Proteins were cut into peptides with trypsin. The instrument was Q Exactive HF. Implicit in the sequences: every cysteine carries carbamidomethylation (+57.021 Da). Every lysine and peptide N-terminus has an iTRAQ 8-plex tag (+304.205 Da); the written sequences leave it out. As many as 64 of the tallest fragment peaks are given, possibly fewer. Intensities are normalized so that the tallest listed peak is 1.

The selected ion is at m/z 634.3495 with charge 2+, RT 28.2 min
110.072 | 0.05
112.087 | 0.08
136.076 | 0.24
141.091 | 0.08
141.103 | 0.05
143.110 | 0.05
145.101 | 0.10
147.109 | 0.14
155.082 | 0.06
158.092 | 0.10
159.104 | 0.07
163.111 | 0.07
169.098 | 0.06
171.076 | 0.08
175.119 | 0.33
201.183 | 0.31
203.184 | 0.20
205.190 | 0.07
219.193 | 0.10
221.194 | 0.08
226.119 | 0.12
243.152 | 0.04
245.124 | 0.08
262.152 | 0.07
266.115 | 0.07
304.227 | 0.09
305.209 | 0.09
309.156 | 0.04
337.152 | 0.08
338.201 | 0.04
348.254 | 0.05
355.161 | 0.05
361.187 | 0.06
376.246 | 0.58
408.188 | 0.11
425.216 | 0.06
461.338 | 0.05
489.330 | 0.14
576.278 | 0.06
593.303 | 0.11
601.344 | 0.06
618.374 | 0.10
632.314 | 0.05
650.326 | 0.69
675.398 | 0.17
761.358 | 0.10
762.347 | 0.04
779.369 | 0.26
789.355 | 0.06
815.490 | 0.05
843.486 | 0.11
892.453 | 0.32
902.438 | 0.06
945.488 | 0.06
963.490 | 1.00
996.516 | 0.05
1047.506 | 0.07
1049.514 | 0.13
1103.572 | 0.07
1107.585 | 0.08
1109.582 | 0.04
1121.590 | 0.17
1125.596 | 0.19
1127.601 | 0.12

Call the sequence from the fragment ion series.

From precursor m/z 634.3495 and charge 2+, the neutral mass comes to 1266.684 Da.

y series, reading in from the C-terminus, initial value water plus a proton (19.018):
y1 175.119: +156.101 = R
y2 262.152: +87.033 = S
y3 425.216: +163.064 = Y
y5 593.303: +168.087 = a gap (could be A + P, in either order)
y6 650.326: +57.023 = G
y7 779.369: +129.043 = E
y8 892.453: +113.084 = L/I
MH+ exceeds the last y ion by 375.24, corresponding to A with the terminal +304.21

The b series is read from the N-terminus and starts from a proton (1.007):
b1 376.246: +375.239 = A with the terminal +304.21
b2 489.330: +113.084 = L/I
b3 618.374: +129.044 = E
b4 675.398: +57.024 = G
b6 843.486: +168.088 = a gap (could be A + P, in either order)
Step from the final b ion to the whole peptide (MH+ - H2O): 406.20 = a gap, not read here

These steps get as far as ALEG[gap 168.088]YSR, leaving the gaps open. L = Leu or Ile.

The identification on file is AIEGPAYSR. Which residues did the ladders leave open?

Gap 168.088 -> PA (168.090)
The peptide's calculated mass is 1266.688 Da.

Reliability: firm
Peak labels: 175.119: y(1); 262.152: y(2); 425.216: y(3); 593.303: y(5); 650.326: y(6); 779.369: y(7); 892.453: y(8); 376.246: b(1); 489.330: b(2); 618.374: b(3); 675.398: b(4); 843.486: b(6); 158.092: y(1)-17; 245.124: y(2)-17; 408.188: y(3)-17; 576.278: y(5)-17; 632.314: y(6)-18; 761.358: y(7)-18; 762.347: y(7)-17; 348.254: a(1); 461.338: a(2); 815.490: a(6); 141.103: internal-PA-28; 155.082: internal-GP; 169.098: internal-PA; 226.119: internal-GPA; 355.161: internal-EGPA; 112.087: imm. R-17; 136.076: imm. Y